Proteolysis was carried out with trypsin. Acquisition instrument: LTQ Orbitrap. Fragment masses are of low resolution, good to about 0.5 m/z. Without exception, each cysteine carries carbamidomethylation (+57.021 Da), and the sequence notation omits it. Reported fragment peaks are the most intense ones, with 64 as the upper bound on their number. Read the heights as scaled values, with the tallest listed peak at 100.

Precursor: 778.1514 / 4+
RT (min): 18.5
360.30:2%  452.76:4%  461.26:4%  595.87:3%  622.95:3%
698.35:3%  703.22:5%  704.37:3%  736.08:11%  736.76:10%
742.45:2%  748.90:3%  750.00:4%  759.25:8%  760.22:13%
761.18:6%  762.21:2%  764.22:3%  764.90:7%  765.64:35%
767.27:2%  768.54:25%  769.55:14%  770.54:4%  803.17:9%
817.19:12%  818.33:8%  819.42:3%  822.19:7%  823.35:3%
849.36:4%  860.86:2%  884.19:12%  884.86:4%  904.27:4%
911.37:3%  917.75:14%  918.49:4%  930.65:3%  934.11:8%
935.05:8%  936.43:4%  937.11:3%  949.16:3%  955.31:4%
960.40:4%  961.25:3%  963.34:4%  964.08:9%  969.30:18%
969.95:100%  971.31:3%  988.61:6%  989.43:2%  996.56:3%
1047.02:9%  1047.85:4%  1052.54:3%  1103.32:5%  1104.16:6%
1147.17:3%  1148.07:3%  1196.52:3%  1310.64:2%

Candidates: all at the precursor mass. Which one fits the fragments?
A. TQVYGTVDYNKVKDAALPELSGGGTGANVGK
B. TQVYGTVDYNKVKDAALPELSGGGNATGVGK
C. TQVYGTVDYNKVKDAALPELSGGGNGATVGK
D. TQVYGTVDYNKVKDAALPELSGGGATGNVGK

TQVYGTVDYNKVKDAALPELSGGGNATGVGK, choice B. Series b and y, matched ions: 21 for A, 25 for B, 21 for C and 21 for D.

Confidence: secure
Matched peaks: 969.95 is b29+++ | 917.75 is b27+++ | 760.22 is y9 | 817.19 is y10 | 736.08 is b20+++ | 1047.02 is b19++ | 803.17 is b23+++ | 934.11 is b17++ | 761.18 is y9 isotope | 703.22 is y8 | 461.26 is y5 | 904.27 is y11 | 750.00 is y17++ | 1147.17 is b21++ | 704.37 is y8 isotope